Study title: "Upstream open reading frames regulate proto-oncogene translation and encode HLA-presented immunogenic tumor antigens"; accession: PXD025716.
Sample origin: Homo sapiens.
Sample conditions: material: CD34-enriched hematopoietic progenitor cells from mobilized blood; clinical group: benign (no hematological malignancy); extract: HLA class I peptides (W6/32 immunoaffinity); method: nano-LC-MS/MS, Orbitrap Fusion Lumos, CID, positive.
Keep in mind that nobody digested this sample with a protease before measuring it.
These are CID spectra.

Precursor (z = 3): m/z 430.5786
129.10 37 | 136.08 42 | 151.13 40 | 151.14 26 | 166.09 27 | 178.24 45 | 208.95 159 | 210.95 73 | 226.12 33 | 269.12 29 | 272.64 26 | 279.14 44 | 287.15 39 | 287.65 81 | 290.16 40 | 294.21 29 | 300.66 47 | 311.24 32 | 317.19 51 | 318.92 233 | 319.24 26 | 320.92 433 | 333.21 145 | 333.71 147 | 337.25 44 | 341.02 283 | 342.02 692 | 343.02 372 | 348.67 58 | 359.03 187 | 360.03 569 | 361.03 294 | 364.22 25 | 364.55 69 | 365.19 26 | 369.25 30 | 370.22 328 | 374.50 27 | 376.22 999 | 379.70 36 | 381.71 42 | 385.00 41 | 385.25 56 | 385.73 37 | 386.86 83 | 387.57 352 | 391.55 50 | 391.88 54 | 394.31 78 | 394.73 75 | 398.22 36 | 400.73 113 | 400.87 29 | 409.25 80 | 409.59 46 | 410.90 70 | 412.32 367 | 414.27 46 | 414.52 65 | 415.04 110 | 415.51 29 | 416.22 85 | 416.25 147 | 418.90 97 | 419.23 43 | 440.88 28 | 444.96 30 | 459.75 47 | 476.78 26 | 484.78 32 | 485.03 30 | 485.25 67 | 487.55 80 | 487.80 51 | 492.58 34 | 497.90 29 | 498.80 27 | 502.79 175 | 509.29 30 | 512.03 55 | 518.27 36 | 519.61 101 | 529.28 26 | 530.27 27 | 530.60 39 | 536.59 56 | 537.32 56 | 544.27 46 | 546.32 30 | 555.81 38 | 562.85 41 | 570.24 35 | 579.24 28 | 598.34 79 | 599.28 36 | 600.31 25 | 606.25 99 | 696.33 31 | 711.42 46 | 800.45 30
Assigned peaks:
- Imm-Y, 136.08
- b_2-NH3, 269.12
- b_4^2, 290.16
- y_8^3, 387.57
- b_6-NH3^2, 394.73
- b_7^2, 476.78
- y_3, 485.25
- y_7^2, 502.79
- b_8-NH3^2, 546.32
- y_4, 598.34
- y_5, 711.42
Ranked matches:
#1 ERHRILFRY, 90%
PTMs: none | Theoretical neutral mass: 1288.7153 Da | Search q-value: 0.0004 | From protein: DNA topoisomerase 2-beta (TOP2B, Q02880) | Position in protein: 653-661 | Order not fixed by the main ion series: H3-R4, R8-Y9